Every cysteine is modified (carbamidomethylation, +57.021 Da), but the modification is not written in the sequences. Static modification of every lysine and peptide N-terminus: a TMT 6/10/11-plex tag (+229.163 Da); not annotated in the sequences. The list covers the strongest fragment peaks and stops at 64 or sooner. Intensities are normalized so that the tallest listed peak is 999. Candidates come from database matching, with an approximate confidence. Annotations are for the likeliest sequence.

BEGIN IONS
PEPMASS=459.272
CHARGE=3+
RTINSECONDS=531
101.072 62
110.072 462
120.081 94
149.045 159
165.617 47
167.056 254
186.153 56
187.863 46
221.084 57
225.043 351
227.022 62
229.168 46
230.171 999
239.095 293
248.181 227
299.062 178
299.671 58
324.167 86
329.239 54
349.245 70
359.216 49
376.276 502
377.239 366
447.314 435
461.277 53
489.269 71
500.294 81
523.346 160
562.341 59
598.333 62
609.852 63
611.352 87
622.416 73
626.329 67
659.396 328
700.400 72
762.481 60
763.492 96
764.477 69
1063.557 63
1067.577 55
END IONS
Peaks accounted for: [(230.171, "intact tag"), (376.276, "y1"), (447.314, "y2"), (377.239, "b1"), (659.396, "y4"), (120.081, "imm. F"), (500.294, "y7²⁺"), (700.400, "b4-NH3"), (349.245, "a1"), (562.341, "y3"), (359.216, "b4²⁺")]
Possible peptides:
1) FPSRPDAK [99%]
Matched intensity: 47%
Bonds covered: 5 of 7
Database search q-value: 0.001

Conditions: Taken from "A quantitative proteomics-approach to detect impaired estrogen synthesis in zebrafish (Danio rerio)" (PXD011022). Sample species: Danio rerio. Recorded for this sample: material: liver; time: 21 days exposure. Enzymatic digestion was performed using trypsin. Instrument used: Q Exactive.